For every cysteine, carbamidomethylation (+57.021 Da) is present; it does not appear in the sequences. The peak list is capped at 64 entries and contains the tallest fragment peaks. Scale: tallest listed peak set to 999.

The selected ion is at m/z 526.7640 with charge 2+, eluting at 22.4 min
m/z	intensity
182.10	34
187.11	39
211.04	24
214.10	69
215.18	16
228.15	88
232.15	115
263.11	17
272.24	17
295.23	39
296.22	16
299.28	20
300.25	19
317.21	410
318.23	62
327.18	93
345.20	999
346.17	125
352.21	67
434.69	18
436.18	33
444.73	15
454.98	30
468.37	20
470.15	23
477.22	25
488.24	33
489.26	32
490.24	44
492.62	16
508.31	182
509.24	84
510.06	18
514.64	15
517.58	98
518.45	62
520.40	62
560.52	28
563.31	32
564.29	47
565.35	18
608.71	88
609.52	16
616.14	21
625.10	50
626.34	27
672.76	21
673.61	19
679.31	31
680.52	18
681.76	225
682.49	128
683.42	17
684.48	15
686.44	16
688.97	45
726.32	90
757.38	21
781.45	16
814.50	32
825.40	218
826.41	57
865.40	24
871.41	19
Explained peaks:
182.10 → y1 +Y
726.32 → y7
825.40 → y8 +V
477.22 → y9^2+ +Q
228.15 → b2 +VQ
327.18 → b3 +V
757.38 → b7
814.50 → b8 +G
211.04 → b2-NH3
508.31 → b5-H2O
517.58 → precursor-H2O^2+
826.41 → y8 isotope
Match: VQVKACAGGY
Certainty: very high, 99%
Modifications: only the fixed ones | Error: +1.3 ppm | Neutral mass: 1051.513 Da | Specificity: one end was not made by the enzyme | Residues whose order the peaks leave open: K4-A7

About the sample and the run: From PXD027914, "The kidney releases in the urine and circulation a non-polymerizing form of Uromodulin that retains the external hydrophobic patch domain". Taxonomy: Homo sapiens. Recorded for this sample: method: Orbitrap Fusion Lumos, chymotrypsin digest, CID. The proteins were cleaved with chymotrypsin. Ion dissociation was performed by CID. Fragment m/z values are accurate only to about 0.5.